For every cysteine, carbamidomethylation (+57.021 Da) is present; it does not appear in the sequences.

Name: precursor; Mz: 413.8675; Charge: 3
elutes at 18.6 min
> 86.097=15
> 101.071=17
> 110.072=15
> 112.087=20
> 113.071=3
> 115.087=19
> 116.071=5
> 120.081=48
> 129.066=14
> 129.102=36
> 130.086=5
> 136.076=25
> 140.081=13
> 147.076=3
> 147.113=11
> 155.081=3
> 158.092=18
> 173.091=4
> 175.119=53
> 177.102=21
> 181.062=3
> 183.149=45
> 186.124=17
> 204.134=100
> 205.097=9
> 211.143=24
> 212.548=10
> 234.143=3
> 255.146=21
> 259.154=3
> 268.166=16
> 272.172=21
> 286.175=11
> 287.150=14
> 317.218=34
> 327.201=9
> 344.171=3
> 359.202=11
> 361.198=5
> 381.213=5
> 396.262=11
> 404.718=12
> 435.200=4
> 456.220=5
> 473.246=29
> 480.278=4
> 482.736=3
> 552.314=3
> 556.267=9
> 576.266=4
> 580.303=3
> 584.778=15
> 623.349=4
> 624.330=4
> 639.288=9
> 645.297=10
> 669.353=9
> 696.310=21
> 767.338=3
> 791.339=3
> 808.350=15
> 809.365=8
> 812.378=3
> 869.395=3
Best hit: AGFRYGDNSPR (near certain)
Modifications: none; Chemical formula: C53H78N18O17; Monoisotopic mass: 1238.5792 Da; Precursor error: +1.2 ppm; Precursor neutral mass: 1238.581 Da; Order taken from the database: G6-D7
Annotated peaks:
> 86.097=15 (?)
> 101.071=17 (a2)
> 110.072=15 (?)
> 112.087=20 (immonium R-NH3)
> 113.071=3 (?)
> 115.087=19 (?)
> 116.071=5 (?)
> 120.081=48 (immonium F)
> 129.066=14 (b2)
> 129.102=36 (?)
> 130.086=5 (?)
> 136.076=25 (immonium Y)
> 140.081=13 (?)
> 147.076=3 (?)
> 147.113=11 (?)
> 155.081=3 (?)
> 158.092=18 (y1-NH3)
> 173.091=4 (?)
> 175.119=53 (y1)
> 177.102=21 (?)
> 181.062=3 (?)
> 183.149=45 (?)
> 186.124=17 (?)
> 204.134=100 (?)
> 205.097=9 (?)
> 211.143=24 (?)
> 212.548=10 (?)
> 234.143=3 (?)
> 255.146=21 (y2-NH3)
> 259.154=3 (?)
> 268.166=16 (?)
> 272.172=21 (y2)
> 286.175=11 (?)
> 287.150=14 (?)
> 317.218=34 (?)
> 327.201=9 (?)
> 344.171=3 (?)
> 359.202=11 (y3)
> 361.198=5 (int(GFR))
> 381.213=5 (?)
> 396.262=11 (?)
> 404.718=12 (?)
> 435.200=4 (?)
> 456.220=5 (y4-NH3)
> 473.246=29 (y4)
> 480.278=4 (?)
> 482.736=3 (y8^2)
> 552.314=3 (?)
> 556.267=9 (y9^2)
> 576.266=4 (y10-NH3^2)
> 580.303=3 (?)
> 584.778=15 (y10^2)
> 623.349=4 (?)
> 624.330=4 (?)
> 639.288=9 (?)
> 645.297=10 (y6)
> 669.353=9 (?)
> 696.310=21 (?)
> 767.338=3 (b7)
> 791.339=3 (y7-NH3)
> 808.350=15 (y7)
> 809.365=8 (?)
> 812.378=3 (?)
> 869.395=3 (?)

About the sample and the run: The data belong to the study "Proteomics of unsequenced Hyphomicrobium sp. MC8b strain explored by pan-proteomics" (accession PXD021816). organism=Hyphomicrobium sp. MC8b. Cell pellets lysed in LDS buffer with bead beating; short SDS-PAGE, single gel band in-gel trypsin digestion; nanoLC C18 90-min gradient on Q Exactive HF, Top20 data-dependent HCD, label-free quantification. The sample: strain: MC8b; material: cells; medium: mineral minimal medium; time: exponential phase; genome: PRJEB40967. Peptides were produced with trypsin as the protease. Spectra from Q Exactive HF.